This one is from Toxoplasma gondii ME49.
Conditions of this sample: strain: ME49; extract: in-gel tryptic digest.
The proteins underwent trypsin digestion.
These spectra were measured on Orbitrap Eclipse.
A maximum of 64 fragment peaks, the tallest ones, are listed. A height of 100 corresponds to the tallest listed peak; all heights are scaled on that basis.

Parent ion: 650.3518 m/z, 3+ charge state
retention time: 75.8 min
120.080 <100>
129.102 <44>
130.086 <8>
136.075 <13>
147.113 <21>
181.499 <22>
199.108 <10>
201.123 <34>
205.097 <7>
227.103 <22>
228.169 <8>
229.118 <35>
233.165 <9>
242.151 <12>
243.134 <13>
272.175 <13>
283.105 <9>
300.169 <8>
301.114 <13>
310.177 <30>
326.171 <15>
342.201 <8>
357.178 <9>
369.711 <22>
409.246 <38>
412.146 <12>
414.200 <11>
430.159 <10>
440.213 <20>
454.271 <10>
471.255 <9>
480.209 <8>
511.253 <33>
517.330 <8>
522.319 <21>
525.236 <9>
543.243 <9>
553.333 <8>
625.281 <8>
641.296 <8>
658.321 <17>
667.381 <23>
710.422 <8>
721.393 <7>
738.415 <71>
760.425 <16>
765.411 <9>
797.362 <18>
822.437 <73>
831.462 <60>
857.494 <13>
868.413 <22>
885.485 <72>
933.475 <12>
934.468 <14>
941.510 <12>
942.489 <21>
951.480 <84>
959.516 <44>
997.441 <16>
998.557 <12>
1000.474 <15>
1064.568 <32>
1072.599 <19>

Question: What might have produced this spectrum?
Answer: KVPEVNAFIEGNEIVYK, 0.99

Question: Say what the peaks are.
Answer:
immonium F 120.080
y_1-H2O 129.102
y_1-NH3 130.086
immonium Y 136.075
y_1 147.113
internal PE-CO 199.108
internal EV-CO 201.123
internal PE 227.103
b_2 228.169
internal EV 229.118
internal IE 243.134
internal EGN-H2O 283.105
internal EGN 301.114
y_2 310.177
internal VPE 326.171
internal EIV 342.201
internal NEI 357.178
b_7 2+ 369.711
y_3 409.246
internal EVNA 414.200
internal EGNE 430.159
internal PEVN 440.213
b_4 454.271
internal PEVNA 511.253
b_5 553.333
internal PEVNAF 658.321
b_6 667.381
a_7 710.422
b_7-NH3 721.393
b_7 738.415
y_6 765.411
y_7 822.437
a_8 857.494
b_8 885.485
y_8-H2O 933.475
y_8 951.480
b_9 998.557
y_9 1064.568